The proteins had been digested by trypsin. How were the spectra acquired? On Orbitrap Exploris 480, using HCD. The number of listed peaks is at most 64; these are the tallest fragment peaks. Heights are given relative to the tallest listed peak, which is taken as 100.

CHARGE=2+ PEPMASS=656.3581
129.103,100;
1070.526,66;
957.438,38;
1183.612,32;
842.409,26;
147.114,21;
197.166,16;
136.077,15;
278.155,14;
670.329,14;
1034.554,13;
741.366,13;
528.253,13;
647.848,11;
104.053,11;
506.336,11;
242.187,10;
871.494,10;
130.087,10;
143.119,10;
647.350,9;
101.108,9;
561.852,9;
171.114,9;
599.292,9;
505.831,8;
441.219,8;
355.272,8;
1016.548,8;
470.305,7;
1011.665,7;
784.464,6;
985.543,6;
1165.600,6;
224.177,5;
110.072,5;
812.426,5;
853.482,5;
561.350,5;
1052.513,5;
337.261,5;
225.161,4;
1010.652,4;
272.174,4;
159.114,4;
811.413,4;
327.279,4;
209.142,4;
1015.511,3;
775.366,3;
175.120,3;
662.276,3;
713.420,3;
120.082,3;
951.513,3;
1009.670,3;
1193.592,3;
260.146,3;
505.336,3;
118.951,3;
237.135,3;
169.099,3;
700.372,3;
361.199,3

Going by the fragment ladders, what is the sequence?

For precursor m/z 656.3581 and charge 2+: neutral mass 1310.702 Da.

y ions: C-terminus first, starting mass water plus a proton (19.018):
y1 147.114: +128.096 = K
y2 278.155: +131.041 = M
y3 441.219: +163.064 = Y
y4 528.253: +87.034 = S
y5 599.292: +71.039 = A
y6 670.329: +71.037 = A
y7 741.366: +71.037 = A
y8 842.409: +101.043 = T
y9 957.438: +115.029 = D
y10 1070.526: +113.088 = L/I
y11 1183.612: +113.086 = L/I
Delta (MH+ - last y): 128.10 = K

b fragments, read from the N-terminus, starting with one proton (1.007):
b2 242.187: +241.180 = a gap that may be K + L/I (this step gives no order)
b3 355.272: +113.085 = L/I
b4 470.305: +115.033 = D
b? 713.420: +243.115 = a gap that may be D + K, or G + W, or R + S (this step gives no order)
b? 784.464: +71.044 = A
b? 871.494: +87.030 = S
b? 1034.554: +163.060 = Y
b? 1165.600: +131.046 = M
What is left from the last b ion to MH+ less water: 128.10 = K

Record: peptide KLLDTAAASYMK, matched; mass 1310.690 Da, calculated. These steps cannot tell L from I.

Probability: 99%
Fragment ions:
101.108 → a1
104.053 → M immonium
129.103 → y1-H2O
130.087 → y1-NH3
136.077 → Y immonium
147.114 → y1
224.177 → b2-H2O
225.161 → b2-NH3
242.187 → b2
260.146 → y2-H2O
278.155 → y2
327.279 → a3
337.261 → b3-H2O
355.272 → b3
441.219 → y3
470.305 → b4
528.253 → y4
599.292 → y5
647.350 → parent-H2O++
647.848 → parent-NH3++
670.329 → y6
713.420 → b7
741.366 → y7
784.464 → b8
842.409 → y8
853.482 → b9-H2O
871.494 → b9
957.438 → y9
1016.548 → b10-H2O
1034.554 → b10
1052.513 → y10-H2O
1070.526 → y10
1165.600 → b11
1183.612 → y11